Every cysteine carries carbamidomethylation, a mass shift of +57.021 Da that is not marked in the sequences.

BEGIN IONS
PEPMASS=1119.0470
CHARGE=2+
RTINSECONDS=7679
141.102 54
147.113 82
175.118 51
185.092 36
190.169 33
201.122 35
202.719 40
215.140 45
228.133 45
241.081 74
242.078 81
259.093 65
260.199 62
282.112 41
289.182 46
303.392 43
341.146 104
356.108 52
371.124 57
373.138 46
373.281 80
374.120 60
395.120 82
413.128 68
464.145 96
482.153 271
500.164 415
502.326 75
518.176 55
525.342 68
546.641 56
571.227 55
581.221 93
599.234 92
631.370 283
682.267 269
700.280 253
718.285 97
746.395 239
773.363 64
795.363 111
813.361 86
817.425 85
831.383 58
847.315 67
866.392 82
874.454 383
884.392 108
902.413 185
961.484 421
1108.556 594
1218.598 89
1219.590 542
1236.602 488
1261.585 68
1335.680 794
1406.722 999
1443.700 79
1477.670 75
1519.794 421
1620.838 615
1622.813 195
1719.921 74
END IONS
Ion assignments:
y1 +K	147.11
y2 +L	260.20
y3 +I	373.28
y4 +E	502.33
y5 +E	631.37
y6 +D	746.40
y7 +A	817.43
y8 +G	874.45
y9 +S	961.48
y10 +F	1108.56
y11 +Q	1236.60
y12 +V	1335.68
y13 +A	1406.72
y14 +L	1519.79
y15 +T	1620.84
y16 +V	1719.92
b2 +EE	259.09
b3 +D	374.12
b5 +GS	518.18
b7 +VT	718.29
b8 +L	831.38
b9 +A	902.41
y11-H2O	1218.60
y11-NH3	1219.59
b2-H2O	241.08
b3-H2O	356.11
b4-H2O	413.13
b5-H2O	500.16
b6-H2O	599.23
b7-H2O	700.28
b8-H2O	813.36
b9-H2O	884.39
internal VT	201.12
internal TL	215.14
internal VQ	228.13
internal GADE	373.14
Plausible peptides:
1) EEDGSVTLAVQFSGADEEILK - very strong
Modifications: none
Molecular formula: C96H153N23O38
Theoretical neutral mass: 2236.0747 Da
Mass error: +2.1 ppm
Bonds covered: 18 of 20
From protein: R3H domain-containing protein (B9G79_00170, A0A1Z3N3Q2)
Position in protein: 47-67
Species: Bdellovibrio bacteriovorus

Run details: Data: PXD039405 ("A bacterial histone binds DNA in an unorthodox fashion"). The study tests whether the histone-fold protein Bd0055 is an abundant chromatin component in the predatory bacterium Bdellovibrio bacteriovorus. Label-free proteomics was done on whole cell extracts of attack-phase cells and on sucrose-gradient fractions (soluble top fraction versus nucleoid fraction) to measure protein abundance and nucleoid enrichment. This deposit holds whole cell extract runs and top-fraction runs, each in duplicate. Sample conditions: organism: Bdellovibrio bacteriovorus; material: cells; extract: whole cell extract; method: Q Exactive, HCD, 120 min gradient. The proteins underwent trypsin digestion. Ions fragmented via HCD.